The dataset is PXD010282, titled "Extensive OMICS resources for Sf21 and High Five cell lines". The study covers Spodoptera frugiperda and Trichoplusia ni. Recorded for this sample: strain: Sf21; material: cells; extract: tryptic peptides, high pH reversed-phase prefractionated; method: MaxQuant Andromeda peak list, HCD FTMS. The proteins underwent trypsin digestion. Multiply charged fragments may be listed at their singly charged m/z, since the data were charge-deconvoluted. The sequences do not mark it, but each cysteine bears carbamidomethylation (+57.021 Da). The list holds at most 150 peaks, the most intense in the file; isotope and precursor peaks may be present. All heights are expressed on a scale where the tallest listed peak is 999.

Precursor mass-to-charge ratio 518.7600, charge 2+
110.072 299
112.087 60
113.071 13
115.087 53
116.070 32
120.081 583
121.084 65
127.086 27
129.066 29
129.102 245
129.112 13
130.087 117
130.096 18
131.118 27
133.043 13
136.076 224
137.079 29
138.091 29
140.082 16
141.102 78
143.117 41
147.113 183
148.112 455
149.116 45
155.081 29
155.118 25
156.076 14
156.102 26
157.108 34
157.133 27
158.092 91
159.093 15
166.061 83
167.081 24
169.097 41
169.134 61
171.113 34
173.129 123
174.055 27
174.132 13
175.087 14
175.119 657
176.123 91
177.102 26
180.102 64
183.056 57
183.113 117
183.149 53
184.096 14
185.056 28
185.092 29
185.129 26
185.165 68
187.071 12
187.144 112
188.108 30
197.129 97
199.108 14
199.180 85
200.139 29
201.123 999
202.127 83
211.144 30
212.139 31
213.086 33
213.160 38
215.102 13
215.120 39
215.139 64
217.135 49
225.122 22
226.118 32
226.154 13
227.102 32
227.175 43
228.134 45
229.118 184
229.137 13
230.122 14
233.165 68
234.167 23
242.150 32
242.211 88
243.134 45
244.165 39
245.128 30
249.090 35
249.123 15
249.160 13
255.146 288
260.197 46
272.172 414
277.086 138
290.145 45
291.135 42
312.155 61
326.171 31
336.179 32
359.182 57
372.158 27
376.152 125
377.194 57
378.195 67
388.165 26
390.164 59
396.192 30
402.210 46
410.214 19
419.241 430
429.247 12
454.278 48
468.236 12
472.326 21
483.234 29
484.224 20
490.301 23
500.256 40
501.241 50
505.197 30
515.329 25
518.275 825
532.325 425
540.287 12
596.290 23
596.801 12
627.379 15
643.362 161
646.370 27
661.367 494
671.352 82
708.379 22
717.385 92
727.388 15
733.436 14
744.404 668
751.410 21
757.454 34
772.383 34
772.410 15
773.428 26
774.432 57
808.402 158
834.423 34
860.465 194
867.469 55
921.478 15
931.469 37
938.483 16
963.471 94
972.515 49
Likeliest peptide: DLM(ox)ELFPR
Probability correct: 0.99
Chemical formula: C46H73N11O14S; Calculated mass: 1035.5059 Da; Error: -0.5 ppm; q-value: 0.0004; Neutral mass: 1035.505 Da
Identified fragments:
- a2, 201.123
- y6-CH4SO, 744.404
- y1, 175.119
- immonium F, 120.081
- y5, 661.367
- y3, 419.241
- y4, 532.325
- y2, 272.172
- y2-NH3, 255.146
- b2, 229.118
- y5-H2O, 643.362
- y6, 808.402
- internal M(ox)E, 277.086
- b3, 376.152
- y1 isotope, 176.123
- y1-NH3, 158.092
- a2 isotope, 202.127
- immonium F isotope, 121.084
- internal EL-CO, 215.139
- b3-CH4SO, 312.155
- immonium R-NH3, 112.087
- internal FP-CO, 217.135
- y3-NH3, 402.210
- internal EL, 243.134
- internal M(ox)E-CO, 249.090
- y1-H2O, 157.108
- internal FP, 245.128
- y6-NH3++, 396.192
- b4, 505.197
- internal EL-H2O, 225.122
- y7, 921.478
- b2 isotope, 230.122
- immonium R, 129.112